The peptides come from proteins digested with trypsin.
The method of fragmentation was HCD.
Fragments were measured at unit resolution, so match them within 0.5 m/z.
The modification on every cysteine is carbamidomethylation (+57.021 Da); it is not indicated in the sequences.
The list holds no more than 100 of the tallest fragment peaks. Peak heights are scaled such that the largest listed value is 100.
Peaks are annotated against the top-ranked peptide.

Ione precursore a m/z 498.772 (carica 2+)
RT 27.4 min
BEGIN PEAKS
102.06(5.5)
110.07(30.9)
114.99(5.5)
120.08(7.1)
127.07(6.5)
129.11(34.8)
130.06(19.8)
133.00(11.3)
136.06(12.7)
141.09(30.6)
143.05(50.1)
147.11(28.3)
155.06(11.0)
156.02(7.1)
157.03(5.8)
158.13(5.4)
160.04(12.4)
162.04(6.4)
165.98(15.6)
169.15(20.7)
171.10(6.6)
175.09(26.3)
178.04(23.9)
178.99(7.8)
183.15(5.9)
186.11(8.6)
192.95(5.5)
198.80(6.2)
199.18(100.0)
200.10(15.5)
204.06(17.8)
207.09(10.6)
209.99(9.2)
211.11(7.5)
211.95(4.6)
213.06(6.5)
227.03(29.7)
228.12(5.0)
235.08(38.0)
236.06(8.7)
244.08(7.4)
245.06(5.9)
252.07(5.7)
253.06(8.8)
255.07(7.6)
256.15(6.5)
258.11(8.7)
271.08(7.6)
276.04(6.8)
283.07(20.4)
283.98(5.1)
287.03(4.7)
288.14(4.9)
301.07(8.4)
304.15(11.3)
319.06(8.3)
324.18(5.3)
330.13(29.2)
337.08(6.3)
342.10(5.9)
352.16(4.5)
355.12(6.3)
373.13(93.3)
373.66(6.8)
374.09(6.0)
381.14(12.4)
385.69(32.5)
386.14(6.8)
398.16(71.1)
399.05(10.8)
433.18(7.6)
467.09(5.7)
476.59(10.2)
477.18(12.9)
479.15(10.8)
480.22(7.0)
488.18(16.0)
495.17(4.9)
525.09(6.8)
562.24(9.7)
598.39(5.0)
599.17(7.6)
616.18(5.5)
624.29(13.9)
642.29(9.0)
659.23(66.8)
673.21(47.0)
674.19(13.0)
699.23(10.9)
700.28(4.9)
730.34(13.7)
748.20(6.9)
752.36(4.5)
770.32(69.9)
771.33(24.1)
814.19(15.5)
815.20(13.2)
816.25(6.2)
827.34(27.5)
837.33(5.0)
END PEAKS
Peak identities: [(199.18, "a2"), (373.13, "y3"), (770.32, "y7"), (673.21, "y6"), (129.11, "y1-H2O"), (385.69, "y7++"), (227.03, "b2"), (147.11, "y1"), (771.33, "y7 13C"), (488.18, "y4"), (624.29, "b6"), (674.19, "y6 13C"), (381.14, "b4"), (258.11, "y2-H2O"), (599.17, "y5-NH3"), (276.04, "y2"), (355.12, "y3-H2O"), (616.18, "y5"), (324.18, "b3"), (752.36, "y7-H2O")]
Shortlist:
1. LLPGQDPEK (confident, 99%)
Modifications: none | Chemical formula: C44H73N11O15 | Theoretical neutral mass: 995.5288 Da | Intensity explained: 36% | Measured neutral mass: 995.529 Da